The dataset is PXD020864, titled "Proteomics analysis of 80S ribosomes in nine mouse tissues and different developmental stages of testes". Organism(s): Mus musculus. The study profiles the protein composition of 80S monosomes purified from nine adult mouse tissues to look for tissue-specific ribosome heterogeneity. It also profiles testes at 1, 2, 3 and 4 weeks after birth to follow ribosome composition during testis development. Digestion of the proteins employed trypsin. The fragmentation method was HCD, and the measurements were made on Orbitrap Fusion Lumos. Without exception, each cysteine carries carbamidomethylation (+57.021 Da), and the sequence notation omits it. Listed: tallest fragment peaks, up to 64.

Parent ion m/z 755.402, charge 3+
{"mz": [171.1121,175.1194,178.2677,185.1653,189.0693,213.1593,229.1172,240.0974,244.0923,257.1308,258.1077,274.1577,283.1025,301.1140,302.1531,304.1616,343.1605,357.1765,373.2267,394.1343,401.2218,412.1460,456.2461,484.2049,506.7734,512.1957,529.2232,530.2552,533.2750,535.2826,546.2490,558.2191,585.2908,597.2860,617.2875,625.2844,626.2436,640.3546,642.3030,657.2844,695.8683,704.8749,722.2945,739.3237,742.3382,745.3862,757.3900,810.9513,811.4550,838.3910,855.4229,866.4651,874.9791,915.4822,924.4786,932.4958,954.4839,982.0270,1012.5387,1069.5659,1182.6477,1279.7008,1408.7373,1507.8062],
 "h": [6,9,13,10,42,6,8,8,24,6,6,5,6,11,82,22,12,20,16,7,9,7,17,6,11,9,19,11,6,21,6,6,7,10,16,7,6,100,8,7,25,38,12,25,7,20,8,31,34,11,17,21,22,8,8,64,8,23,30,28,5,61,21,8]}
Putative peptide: MGLVDQLVEPLGPGIKSPEER
ID confidence: 99%
Mods: none
Formula: C99H166N26O32S
Calculated mass: 2263.1882 Da
Intensity explained: 78%
Backbone bonds with an ion: 17 of 20
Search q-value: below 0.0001
Protein match: Trifunctional enzyme subunit alpha, mitochondrial (Hadha, Q8BMS1)
Position in protein: 215-235
Organism: Mus musculus
Observed mass: 2263.184 Da
Stretches of unproven order: M1-G2, G14-I15, P18-E19
Peak identities: [(175.1194, "y1 +R"), (304.1616, "y2 +E"), (530.2552, "y4 +PE"), (617.2875, "y5 +S"), (745.3862, "y6 +K"), (915.4822, "y8 +GI"), (1012.5387, "y9 +P"), (506.7734, "y9++"), (1069.5659, "y10 +G"), (535.2826, "y10++"), (1182.6477, "y11 +L"), (1279.7008, "y12 +P"), (640.3546, "y12++"), (1408.7373, "y13 +E"), (704.8749, "y13++"), (1507.8062, "y14 +V"), (810.9513, "y15++ +L"), (874.9791, "y16++ +Q"), (932.4958, "y17++ +D"), (982.0270, "y18++ +V"), (189.0693, "b2 +MG"), (302.1531, "b3 +L"), (401.2218, "b4 +V"), (757.3900, "b7 +DQL"), (695.8683, "y13-H2O++"), (866.4651, "y16-NH3++"), (274.1577, "a3"), (373.2267, "a4"), (171.1121, "GL internal"), (185.1653, "LV-CO internal"), (213.1593, "LV internal"), (229.1172, "VE internal"), (244.0923, "DQ internal"), (343.1605, "VDQ internal"), (357.1765, "DQL internal"), (456.2461, "LVDQ internal"), (811.4550, "y15++ 13C")]